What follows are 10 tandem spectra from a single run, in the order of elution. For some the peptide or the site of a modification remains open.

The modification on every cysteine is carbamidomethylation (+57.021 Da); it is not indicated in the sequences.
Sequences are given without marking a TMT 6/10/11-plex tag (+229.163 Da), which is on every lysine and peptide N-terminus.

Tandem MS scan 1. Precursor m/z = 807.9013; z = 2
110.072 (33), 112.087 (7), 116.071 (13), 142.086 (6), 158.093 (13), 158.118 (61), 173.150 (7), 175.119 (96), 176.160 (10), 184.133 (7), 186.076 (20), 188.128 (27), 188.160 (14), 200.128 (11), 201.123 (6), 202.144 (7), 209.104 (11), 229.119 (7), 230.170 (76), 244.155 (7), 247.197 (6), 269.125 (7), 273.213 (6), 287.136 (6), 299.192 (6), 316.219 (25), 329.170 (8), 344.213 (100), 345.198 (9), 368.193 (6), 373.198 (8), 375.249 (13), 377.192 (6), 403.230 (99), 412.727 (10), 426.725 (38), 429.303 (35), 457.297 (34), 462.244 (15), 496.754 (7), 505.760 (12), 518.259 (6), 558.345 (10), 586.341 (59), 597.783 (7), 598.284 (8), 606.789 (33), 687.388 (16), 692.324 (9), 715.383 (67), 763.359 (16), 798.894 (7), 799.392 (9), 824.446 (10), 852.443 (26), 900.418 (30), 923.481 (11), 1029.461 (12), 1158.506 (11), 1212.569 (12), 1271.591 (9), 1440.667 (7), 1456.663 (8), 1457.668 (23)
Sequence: NIEEHASSDVER (confident, 99%)
Elemental formula: C63[13C]4H108N19[15N]O26; Precursor error: +2.0 ppm; Residues whose order the peaks leave open: V10-E11
Fragment matches: 110.072 = immonium H, 112.087 = immonium R-NH3, 158.093 = y1-NH3, 175.119 = y1, 201.123 = int(VE-CO), 209.104 = int(HA), 229.119 = int(VE), 230.170 = cleaved tag, 287.136 = y2-NH3, 316.219 = a1, 344.213 = b1, 403.230 = y3, 429.303 = a2, 457.297 = b2, 462.244 = b6++, 496.754 = b7-H2O++, 505.760 = b7++, 518.259 = y4, 558.345 = a3, 586.341 = b3, 597.783 = b9-H2O++, 598.284 = b9-H2O++ isotope, 606.789 = b9++, 687.388 = a4, 692.324 = y6, 715.383 = b4, 763.359 = y7, 798.894 = precursor-H2O++, 799.392 = precursor-NH3++, 824.446 = a5, 852.443 = b5, 900.418 = y8, 923.481 = b6, 1029.461 = y9, 1158.506 = y10, 1212.569 = b9, 1271.591 = y11

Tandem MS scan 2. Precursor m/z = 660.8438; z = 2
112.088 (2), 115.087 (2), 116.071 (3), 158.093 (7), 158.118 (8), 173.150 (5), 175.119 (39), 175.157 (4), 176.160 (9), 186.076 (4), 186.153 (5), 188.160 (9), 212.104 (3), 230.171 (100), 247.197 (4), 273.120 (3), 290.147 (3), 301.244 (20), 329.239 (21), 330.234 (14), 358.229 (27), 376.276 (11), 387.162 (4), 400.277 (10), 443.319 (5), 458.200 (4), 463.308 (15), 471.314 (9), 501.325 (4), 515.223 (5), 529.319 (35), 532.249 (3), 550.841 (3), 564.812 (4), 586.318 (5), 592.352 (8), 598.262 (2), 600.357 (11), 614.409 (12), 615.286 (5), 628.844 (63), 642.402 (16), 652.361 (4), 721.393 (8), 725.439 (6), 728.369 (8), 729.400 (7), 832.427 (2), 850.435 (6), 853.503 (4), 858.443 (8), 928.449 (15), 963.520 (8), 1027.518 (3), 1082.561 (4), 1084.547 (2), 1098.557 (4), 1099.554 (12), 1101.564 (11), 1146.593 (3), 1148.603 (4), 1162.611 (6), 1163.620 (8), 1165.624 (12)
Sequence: VAEIM(ox)QNDR (confident, 99%)
Elemental formula: C51[13C]4H94N15[15N]O19S; Precursor error: +1.8 ppm; Residues whose order the peaks leave open: Q6-N7
Fragment matches: 112.088 = immonium R-NH3, 158.093 = y1-NH3, 175.119 = y1, 230.171 = cleaved tag, 273.120 = y2-NH3, 290.147 = y2, 301.244 = a1, 329.239 = b1, 387.162 = y3-NH3, 400.277 = b2, 501.325 = a3, 515.223 = y4-NH3, 529.319 = b3, 532.249 = y4, 614.409 = a4, 615.286 = y5-CH4SO, 628.844 = precursor-CH4SO++, 642.402 = b4, 725.439 = b5-CH4SO, 728.369 = y6-CH4SO, 853.503 = b6-CH4SO, 928.449 = y8-CH4SO
Probable co-eluting peptide: QLEEESK [z=2] - 376.276 = y1, 463.308 = y2, 471.314 = b2, 592.352 = y3, 600.357 = b3, 721.393 = y4, 729.400 = b4, 850.435 = y5, 858.443 = b5, 963.520 = y6

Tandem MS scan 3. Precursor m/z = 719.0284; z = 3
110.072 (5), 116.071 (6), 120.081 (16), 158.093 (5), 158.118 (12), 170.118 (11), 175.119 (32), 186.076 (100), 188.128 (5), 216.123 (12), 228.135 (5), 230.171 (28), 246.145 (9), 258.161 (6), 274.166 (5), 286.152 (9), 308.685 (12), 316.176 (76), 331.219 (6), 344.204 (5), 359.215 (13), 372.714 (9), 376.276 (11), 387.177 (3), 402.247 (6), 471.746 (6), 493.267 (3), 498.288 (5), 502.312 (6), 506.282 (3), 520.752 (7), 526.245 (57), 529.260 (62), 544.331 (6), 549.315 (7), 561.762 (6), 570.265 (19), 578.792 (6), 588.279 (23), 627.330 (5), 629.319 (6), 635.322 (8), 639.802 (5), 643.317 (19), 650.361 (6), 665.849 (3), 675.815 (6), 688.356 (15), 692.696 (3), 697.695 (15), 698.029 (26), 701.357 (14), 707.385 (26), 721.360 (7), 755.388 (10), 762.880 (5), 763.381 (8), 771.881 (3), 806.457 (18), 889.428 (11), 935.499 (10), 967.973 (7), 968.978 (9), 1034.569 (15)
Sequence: EREQM(ox)SDVEVGTFVQR (confident, 99%)
Elemental formula: C87[13C]4H148N25[15N]O32S; Precursor error: +2.6 ppm; Residues whose order the peaks leave open: E3-D7, V14-Q15
Fragment matches: 120.081 = immonium F, 158.093 = y1-NH3, 175.119 = y1, 230.171 = cleaved tag, 258.161 = b2++, 286.152 = y2-NH3, 331.219 = a1, 359.215 = b1, 402.247 = y3, 498.288 = b2-NH3, 549.315 = y4, 627.330 = b3-NH3, 650.361 = y5, 697.695 = precursor-CH4SO+++, 698.029 = precursor-CH4SO+++ isotope, 707.385 = y6, 755.388 = b4-NH3, 806.457 = y7, 935.499 = y8, 1034.569 = y9

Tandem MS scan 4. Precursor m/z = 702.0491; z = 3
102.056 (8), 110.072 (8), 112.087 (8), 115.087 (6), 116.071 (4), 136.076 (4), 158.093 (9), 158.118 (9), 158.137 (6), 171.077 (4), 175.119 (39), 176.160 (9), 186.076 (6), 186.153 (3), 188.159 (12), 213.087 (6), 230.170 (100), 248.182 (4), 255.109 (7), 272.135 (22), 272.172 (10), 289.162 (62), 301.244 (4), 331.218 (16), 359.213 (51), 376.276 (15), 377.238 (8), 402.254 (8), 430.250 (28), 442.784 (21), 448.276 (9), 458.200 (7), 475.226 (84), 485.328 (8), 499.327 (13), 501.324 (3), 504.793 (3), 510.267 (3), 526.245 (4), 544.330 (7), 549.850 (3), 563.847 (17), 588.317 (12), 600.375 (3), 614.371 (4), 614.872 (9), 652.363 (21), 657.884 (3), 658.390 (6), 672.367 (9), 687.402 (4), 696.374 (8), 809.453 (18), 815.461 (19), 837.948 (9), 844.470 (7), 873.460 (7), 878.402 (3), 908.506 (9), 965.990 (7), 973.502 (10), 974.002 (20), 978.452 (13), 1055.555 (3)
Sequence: EAPKIETSSLDGENR (confident, 99%)
Elemental formula: C83[13C]8H152N22[15N]2O32; Precursor error: +2.0 ppm; Residues whose order the peaks leave open: P3-K4, S9-D11, G12-E13
Fragment matches: 102.056 = immonium E, 112.087 = immonium R-NH3, 158.093 = y1-NH3, 175.119 = y1, 230.170 = cleaved tag, 272.135 = y2-NH3, 289.162 = y2, 331.218 = a1, 359.213 = b1, 402.254 = a2, 430.250 = b2, 442.784 = b4++, 458.200 = y4-NH3, 475.226 = y4, 499.327 = b5++, 563.847 = b6++, 614.371 = b7++, 657.884 = b8++, 696.374 = precursor-NH3+++, 815.461 = b11++, 837.948 = y13++, 873.460 = y14++, 978.452 = y9

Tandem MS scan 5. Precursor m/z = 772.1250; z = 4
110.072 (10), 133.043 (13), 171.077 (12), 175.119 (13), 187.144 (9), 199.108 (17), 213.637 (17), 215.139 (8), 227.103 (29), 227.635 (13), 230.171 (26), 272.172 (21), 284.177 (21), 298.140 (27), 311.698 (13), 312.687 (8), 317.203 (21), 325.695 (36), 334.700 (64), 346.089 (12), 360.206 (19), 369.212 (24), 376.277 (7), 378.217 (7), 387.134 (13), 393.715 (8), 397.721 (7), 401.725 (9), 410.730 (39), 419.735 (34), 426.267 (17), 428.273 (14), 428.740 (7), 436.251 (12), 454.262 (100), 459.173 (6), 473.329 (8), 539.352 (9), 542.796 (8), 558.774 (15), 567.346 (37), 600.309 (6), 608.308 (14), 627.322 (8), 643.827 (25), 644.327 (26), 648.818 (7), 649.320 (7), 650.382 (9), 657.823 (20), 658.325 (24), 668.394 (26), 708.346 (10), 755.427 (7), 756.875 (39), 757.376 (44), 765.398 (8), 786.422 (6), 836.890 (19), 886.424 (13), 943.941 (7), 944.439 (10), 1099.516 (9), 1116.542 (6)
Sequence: SHLTSTLDDDVCPEAVGSGEAASERPR (confident, 99%)
Elemental formula: C123[13C]4H206N37[15N]O49S; Precursor error: +2.8 ppm; Residues whose order the peaks leave open: L7-D8, G17-E20, A21-E24
Fragment matches: 110.072 = immonium H, 133.043 = immonium C(cam), 175.119 = y1, 187.144 = int(LT-CO), 199.108 = int(PE-CO), 215.139 = int(LT), 227.103 = int(PE), 227.635 = b2++, 230.171 = cleaved tag, 272.172 = y2, 284.177 = b3++, 298.140 = int(PEA), 317.203 = b1, 325.695 = b4-H2O++, 334.700 = b4++, 346.089 = int(DDD), 369.212 = b5-H2O++, 378.217 = b5++, 387.134 = int(CPE), 393.715 = y7++, 419.735 = b6-H2O++, 426.267 = a2, 428.273 = y3, 428.740 = b6++, 436.251 = b2-H2O, 454.262 = b2, 459.173 = int(LDDD), 539.352 = a3, 542.796 = b8++, 558.774 = y11++, 567.346 = b3, 600.309 = b9++, 608.308 = y12++, 627.322 = y5-NH3, 643.827 = y13++, 644.327 = y13++ isotope, 648.818 = b10-H2O++, 649.320 = b10-H2O++ isotope, 650.382 = b4-H2O, 657.823 = b10++, 658.325 = b10++ isotope, 668.394 = b4, 708.346 = y14++, 755.427 = b5, 756.875 = y15++, 757.376 = y15++ isotope, 786.422 = y7, 836.890 = y16++, 886.424 = y17++, 943.941 = y18++, 944.439 = y18++ isotope, 1099.516 = y11-NH3, 1116.542 = y11

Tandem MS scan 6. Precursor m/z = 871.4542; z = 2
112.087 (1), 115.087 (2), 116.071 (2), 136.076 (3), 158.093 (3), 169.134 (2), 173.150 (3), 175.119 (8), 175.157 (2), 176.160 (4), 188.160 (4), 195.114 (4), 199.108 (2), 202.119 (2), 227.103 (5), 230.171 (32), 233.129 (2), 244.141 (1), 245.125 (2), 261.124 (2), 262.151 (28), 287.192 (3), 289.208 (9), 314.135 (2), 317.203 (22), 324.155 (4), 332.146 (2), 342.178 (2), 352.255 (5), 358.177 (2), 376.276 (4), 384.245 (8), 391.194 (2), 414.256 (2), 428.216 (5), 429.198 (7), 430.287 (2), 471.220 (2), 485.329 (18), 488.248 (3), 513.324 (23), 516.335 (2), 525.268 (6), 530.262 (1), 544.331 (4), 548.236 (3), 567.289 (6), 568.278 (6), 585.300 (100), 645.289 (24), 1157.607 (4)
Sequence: SPVPPYTADPPESR (confident, 99%)
Elemental formula: C75[13C]4H121N18[15N]O25; Precursor error: +3.0 ppm; Residues whose order the peaks leave open: P4-D9
Fragment matches: 112.087 = immonium R-NH3, 136.076 = immonium Y, 158.093 = y1-NH3, 175.119 = y1, 195.114 = int(PP), 199.108 = int(PE-CO), 227.103 = int(PE), 230.171 = cleaved tag, 233.129 = int(PY-CO), 244.141 = y2-H2O, 245.125 = y2-NH3, 261.124 = int(PY), 262.151 = y2, 289.208 = a1, 314.135 = int(PES), 317.203 = b1, 324.155 = int(PPE), 358.177 = int(PPY), 391.194 = y3, 414.256 = b2, 471.220 = y4-NH3, 485.329 = a3, 488.248 = y4, 513.324 = b3, 530.262 = int(PPYTA), 548.236 = int(PYTAD), 567.289 = y5-H2O, 568.278 = y5-NH3, 585.300 = y5, 645.289 = int(PPYTAD), 1157.607 = b9

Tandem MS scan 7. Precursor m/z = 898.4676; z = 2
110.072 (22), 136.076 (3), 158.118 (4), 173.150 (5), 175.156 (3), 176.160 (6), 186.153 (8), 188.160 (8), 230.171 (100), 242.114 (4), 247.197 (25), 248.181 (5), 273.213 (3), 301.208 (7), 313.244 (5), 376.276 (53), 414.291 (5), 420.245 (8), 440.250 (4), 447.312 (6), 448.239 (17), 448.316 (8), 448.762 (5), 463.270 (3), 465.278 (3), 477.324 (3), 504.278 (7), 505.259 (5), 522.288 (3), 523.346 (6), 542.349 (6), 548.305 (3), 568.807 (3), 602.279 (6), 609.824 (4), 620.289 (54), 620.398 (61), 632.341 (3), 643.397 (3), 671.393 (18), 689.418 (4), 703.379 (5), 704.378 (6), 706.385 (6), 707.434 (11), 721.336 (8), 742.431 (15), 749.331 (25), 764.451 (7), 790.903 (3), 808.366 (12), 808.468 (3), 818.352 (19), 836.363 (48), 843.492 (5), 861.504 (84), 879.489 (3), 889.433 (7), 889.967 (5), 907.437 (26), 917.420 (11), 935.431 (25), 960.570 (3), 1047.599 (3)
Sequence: AM(ox)GDTEIKDGER (probable, 90%)
Elemental formula: C68[13C]8H128N18[15N]2O27S; Precursor error: +1.1 ppm; Residues whose order the peaks leave open: E6-R12
Fragment matches: 230.171 = cleaved tag, 273.213 = a1, 301.208 = b1, 420.245 = a2, 448.239 = b2, 505.259 = b3, 602.279 = b4-H2O, 620.289 = b4, 721.336 = b5, 889.967 = precursor-NH3++

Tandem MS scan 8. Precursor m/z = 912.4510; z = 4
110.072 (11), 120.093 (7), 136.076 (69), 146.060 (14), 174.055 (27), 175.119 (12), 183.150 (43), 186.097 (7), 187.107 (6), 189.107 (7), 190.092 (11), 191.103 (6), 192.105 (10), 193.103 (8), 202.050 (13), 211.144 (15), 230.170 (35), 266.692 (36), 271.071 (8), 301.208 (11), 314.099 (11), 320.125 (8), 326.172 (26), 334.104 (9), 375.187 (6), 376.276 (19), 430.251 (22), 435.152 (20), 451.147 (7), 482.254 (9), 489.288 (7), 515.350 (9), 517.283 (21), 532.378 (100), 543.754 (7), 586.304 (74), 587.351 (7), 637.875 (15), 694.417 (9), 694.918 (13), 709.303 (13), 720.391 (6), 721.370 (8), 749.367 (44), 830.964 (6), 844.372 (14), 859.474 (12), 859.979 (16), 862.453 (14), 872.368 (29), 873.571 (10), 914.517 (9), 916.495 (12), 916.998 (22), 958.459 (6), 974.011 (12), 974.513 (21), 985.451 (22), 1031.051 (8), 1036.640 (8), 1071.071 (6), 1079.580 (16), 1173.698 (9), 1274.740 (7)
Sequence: unidentified

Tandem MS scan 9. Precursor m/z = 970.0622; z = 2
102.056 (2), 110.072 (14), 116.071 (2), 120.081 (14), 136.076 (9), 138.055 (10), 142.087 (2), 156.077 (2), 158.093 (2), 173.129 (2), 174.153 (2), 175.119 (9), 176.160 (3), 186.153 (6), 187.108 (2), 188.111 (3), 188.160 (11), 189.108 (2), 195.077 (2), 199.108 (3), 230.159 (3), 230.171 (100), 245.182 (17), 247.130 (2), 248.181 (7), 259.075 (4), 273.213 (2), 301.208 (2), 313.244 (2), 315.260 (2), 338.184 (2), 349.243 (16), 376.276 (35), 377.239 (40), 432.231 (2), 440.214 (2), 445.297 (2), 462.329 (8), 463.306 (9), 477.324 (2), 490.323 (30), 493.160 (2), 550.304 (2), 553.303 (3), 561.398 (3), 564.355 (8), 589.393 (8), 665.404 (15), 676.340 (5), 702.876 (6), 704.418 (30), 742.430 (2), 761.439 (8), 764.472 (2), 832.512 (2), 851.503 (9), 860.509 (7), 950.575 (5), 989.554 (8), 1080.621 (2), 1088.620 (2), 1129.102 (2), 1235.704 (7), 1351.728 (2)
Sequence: FIVDGVEVSVTTSK (confident, 99%)
Elemental formula: C82[13C]8H149N17[15N]2O27; Precursor error: +1.0 ppm; Residues whose order the peaks leave open: none
Fragment matches: 102.056 = immonium E, 120.081 = immonium F, 187.108 = int(VS), 230.171 = cleaved tag, 349.243 = a1, 376.276 = y1, 377.239 = b1, 445.297 = y2-H2O, 462.329 = a2, 463.306 = y2, 490.323 = b2, 561.398 = a3, 564.355 = y3, 589.393 = b3, 665.404 = y4, 704.418 = b4, 761.439 = b5, 764.472 = y5, 832.512 = a6, 851.503 = y6, 860.509 = b6, 950.575 = y7, 989.554 = b7, 1088.620 = b8, 1235.704 = y10

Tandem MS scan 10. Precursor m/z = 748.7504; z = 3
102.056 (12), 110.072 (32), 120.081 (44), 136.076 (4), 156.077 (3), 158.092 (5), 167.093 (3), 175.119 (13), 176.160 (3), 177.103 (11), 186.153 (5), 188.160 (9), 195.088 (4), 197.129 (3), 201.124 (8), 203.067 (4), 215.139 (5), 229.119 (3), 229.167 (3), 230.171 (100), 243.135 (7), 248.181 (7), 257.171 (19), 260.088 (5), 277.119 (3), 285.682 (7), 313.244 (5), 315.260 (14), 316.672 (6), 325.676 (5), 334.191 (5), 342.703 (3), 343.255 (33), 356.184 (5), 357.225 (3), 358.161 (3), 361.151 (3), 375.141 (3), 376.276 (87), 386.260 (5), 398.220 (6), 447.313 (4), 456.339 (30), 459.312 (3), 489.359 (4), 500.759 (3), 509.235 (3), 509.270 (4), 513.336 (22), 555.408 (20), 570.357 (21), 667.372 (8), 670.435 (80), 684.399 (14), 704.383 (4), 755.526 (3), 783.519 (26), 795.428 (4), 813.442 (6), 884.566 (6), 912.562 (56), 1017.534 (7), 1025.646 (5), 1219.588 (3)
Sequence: LLVDLELSDGFENGHK (confident, 99%)
Elemental formula: C95[13C]8H164N22[15N]2O31; Precursor error: +4.0 ppm; Residues whose order the peaks leave open: S8-D9, G10-F11
Fragment matches: 102.056 = immonium E, 110.072 = immonium H, 120.081 = immonium F, 167.093 = int(GH-CO), 195.088 = int(GH), 201.124 = int(LS), 203.067 = int(SD), 215.139 = int(LE-CO), 229.119 = int(DL), 230.171 = cleaved tag, 243.135 = int(LE), 257.171 = y2++, 260.088 = int(SDG), 277.119 = int(FE), 285.682 = y3++, 315.260 = a1, 334.191 = y4-NH3++, 342.703 = y4++, 343.255 = b1, 358.161 = int(DLE), 376.276 = y1, 398.220 = y5-H2O++, 456.339 = b2, 500.759 = y7-NH3++, 509.270 = y7++, 513.336 = y2, 555.408 = b3, 570.357 = y3, 667.372 = y4-NH3, 670.435 = b4, 684.399 = y4, 755.526 = a5, 783.519 = b5, 795.428 = y5-H2O, 813.442 = y5, 884.566 = a6, 912.562 = b6, 1017.534 = y7, 1025.646 = b7, 1219.588 = y9

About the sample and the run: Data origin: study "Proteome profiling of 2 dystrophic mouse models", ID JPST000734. Sample source (organism): Mus musculus. Protein cleavage by trypsin. Fragmentation: HCD; instrument: Q Exactive.